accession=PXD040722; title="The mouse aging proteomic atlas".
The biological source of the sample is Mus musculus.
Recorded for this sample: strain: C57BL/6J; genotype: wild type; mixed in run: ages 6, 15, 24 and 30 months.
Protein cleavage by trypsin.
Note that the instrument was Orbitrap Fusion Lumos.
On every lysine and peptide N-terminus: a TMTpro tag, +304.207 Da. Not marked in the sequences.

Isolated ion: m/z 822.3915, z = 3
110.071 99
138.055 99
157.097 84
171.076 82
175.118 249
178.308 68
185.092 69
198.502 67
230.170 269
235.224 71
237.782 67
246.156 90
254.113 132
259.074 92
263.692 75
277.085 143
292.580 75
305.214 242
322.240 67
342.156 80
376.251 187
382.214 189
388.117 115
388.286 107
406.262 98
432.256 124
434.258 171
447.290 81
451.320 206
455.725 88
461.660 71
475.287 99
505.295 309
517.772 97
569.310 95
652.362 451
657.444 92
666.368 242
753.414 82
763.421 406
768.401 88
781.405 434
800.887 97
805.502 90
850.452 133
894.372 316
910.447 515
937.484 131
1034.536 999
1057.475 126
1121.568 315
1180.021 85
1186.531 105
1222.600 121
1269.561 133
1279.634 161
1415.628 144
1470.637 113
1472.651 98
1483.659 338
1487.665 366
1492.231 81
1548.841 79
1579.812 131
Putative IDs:
#1 EAFEEM[Oxidation]EGTSPSSPPHSVAR, high
PTMs: oxidation on M6
Calculated mass: 2464.1501 Da
Precursor error: +1.0 ppm
Intensity explained: 58%
Backbone bonds with an ion: 17 of 19
Protein: Tensin-1 (Tns1, E9Q0S6)
Position in protein: 1106-1125
Observed mass: 2464.153 Da
Residues whose order the peaks leave open: G8-T9, S17-V18
Labelled peaks: immonium H (110.071), int SP-CO (157.097), y1 (175.118), int SP (185.092), y2 (246.156), int EM[Oxidation]-H2O (259.074), int EM[Oxidation] (277.085), tag ion (305.214), y7^2+ (382.214), a1 (406.262), y4 (432.256), b1 (434.258), b2 (505.295), y10^2+ (517.772), y5 (569.310), b3 (652.362), y6 (666.368), a4 (753.414), y7 (763.421), b4 (781.405), y8 (850.452), b5 (910.447), y9 (937.484), y10 (1034.536), b6 (1057.475), y11 (1121.568), b7 (1186.531), y13 (1279.634)